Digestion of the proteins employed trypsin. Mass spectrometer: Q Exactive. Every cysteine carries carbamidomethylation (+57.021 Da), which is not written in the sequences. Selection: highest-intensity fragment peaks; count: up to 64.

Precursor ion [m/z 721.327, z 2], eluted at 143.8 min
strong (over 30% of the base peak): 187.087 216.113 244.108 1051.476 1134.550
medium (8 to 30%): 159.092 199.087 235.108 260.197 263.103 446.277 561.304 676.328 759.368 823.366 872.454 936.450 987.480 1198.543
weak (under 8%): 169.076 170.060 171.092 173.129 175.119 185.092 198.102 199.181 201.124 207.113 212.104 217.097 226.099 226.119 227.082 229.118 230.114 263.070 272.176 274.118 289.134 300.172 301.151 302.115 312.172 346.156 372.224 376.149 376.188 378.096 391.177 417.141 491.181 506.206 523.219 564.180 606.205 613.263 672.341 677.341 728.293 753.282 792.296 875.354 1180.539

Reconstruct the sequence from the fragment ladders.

Converting the precursor at m/z 721.327 (2+) to neutral mass gives 1440.639 Da.

Series: y; read from: C-terminus; start: water plus a proton (19.018):
y2 260.197: +241.179 = tentatively K + L/I, order unknown
y3 446.277: +186.080 = W
y4 561.304: +115.027 = D
y5 676.328: +115.024 = D
y6 823.366: +147.038 = M(+15.99)
y7 936.450: +113.084 = L/I
y8 1051.476: +115.026 = D
y9 1198.543: +147.067 = F
Going from the last y ion to the whole peptide (MH+): 243.10 = tentatively D + K, or D + Q, or E + N, or G + W, order unknown

Take a proton (1.007) as the start and read the b series from the N-terminus:
b2 244.108: +243.101 = tentatively D + Q, or E + N, or G + W, order unknown
b3 391.177: +147.069 = F
b4 506.206: +115.029 = D

These steps get as far as [243.101 Da]FDLM(+15.99)DDW[241.179 Da], leaving the gaps open. L is written for L/I.

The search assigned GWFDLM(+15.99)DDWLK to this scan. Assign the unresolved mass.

243.101: GW, 243.101 by calculation
241.179: LK, 241.179 by calculation
Whole peptide: calculated 1440.638 Da, measured 1440.639.

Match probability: 99%
Peak annotations: 159.09 imm W, 201.12 int(DL-CO), 216.11 a2, 226.10 b2-H2O, 229.12 int(DL), 235.11 int(FD-CO), 244.11 b2, 260.20 y2, 263.07 int(M(+15.99)D), 263.10 int(FD), 272.18 int(WL-CO), 274.12 int(DW-CO), 300.17 int(WL), 302.12 int(DW), 376.19 int(FDL), 378.10 int(M(+15.99)DD), 391.18 b3, 417.14 int(DDW), 446.28 y3, 491.18 int(DLM(+15.99)D), 506.21 b4, 523.22 int(FDLM(+15.99)), 561.30 y4, 564.18 int(M(+15.99)DDW), 676.33 y5, 759.37 y6-CH4SO, 823.37 y6, 872.45 y7-CH4SO, 936.45 y7, 987.48 y8-CH4SO, 1051.48 y8, 1134.55 y9-CH4SO, 1180.54 y9-H2O, 1198.54 y9